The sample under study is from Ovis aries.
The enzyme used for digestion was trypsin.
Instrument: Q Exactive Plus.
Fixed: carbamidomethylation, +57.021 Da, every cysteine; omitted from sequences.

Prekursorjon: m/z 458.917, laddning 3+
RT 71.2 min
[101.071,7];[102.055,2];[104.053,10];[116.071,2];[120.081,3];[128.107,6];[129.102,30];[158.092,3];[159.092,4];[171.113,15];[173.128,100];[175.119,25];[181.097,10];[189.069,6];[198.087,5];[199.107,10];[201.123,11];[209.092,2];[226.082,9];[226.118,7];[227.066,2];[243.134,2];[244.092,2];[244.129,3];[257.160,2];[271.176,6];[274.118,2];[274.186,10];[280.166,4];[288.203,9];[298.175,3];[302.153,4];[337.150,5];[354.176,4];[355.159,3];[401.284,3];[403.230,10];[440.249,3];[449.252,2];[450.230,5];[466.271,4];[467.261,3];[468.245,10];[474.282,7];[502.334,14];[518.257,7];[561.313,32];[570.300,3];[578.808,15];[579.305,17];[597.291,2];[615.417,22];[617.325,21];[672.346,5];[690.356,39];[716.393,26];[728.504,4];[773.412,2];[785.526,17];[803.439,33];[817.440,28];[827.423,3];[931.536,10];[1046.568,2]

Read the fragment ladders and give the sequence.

The precursor ion (m/z 458.917, charge 3+) has a neutral mass of 1373.729 Da.

Series: y; read from: C-terminus; start: water plus a proton (19.018):
y1 175.119: +156.101 = R
y2 288.203: +113.084 = L/I
y3 474.282: +186.079 = W
y4 561.313: +87.031 = S
y5 690.356: +129.043 = E
y6 803.439: +113.083 = L/I
y7 931.536: +128.097 = K
y8 1046.568: +115.032 = D
Subtract the last y ion from the whole peptide (MH+): 328.17 = an unread stretch

These steps get as far as <gap 328.17>DKLESWLR, leaving the gaps open. Each L may be isoleucine.

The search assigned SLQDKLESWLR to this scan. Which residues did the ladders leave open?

- SLQ: calculated 328.175, observed 328.17
The peptide's calculated mass is 1373.730 Da.

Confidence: almost certain, 99%
Ion assignments:
  175.12 y1
  288.20 y2
  474.28 y3
  561.31 y4
  690.36 y5
  803.44 y6
  931.54 y7
  466.27 y7++
  1046.57 y8
  201.12 b2
  158.09 y1-NH3
  271.18 y2-NH3
  672.35 y5-H2O
  578.81 y9-H2O++
  579.31 y9-NH3++
  173.13 a2
  243.13 int LE
  244.09 int QD
  244.13 int DK
  274.12 int SW
  101.07 Q immonium
  102.06 E immonium
  159.09 W immonium
Likely also present: MGILTLLR (2+, m/z 458.79): b2 189.07, b3 302.15, y3 401.28, y4 502.33, y5 615.42, y6 728.50, y7 785.53